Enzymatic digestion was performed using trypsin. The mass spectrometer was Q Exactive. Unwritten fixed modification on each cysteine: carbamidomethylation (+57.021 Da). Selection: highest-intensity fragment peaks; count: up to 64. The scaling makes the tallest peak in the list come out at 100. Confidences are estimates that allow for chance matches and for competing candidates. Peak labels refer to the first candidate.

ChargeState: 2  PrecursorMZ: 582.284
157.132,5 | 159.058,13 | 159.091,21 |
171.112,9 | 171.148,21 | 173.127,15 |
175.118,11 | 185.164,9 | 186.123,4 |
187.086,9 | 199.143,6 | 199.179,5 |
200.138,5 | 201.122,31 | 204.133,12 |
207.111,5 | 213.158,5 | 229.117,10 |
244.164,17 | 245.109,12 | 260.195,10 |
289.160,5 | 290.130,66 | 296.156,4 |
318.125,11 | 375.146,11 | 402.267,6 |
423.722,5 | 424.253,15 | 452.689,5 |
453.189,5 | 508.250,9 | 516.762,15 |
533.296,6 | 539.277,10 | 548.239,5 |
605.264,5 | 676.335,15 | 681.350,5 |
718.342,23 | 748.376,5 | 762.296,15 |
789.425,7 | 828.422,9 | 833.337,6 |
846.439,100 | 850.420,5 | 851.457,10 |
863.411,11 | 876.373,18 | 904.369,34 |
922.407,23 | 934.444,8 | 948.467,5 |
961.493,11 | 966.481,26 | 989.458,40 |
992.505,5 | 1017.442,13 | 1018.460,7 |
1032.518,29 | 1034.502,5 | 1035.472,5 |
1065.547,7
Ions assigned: 159.09 -> imm(W); 171.11 -> GL internal; 260.20 -> y2; 290.13 -> a2; 318.13 -> b2; 375.15 -> b3; 402.27 -> y4; 423.72 -> y8^2; 452.69 -> b8^2; 453.19 -> b8^2 iso1; 508.25 -> y9-NH3^2; 516.76 -> y9^2; 539.28 -> y5; 676.34 -> y6; 762.30 -> b6; 789.43 -> y7; 828.42 -> y8-H2O; 833.34 -> b7; 846.44 -> y8; 876.37 -> a8; 904.37 -> b8; 1032.52 -> y9
Interpretation: MWGLHDAAIK with a sodium ion in place of a proton (+21.982 Da); the site is not settled
Confidence in the match: 90%
Observed mass: 1162.553 Da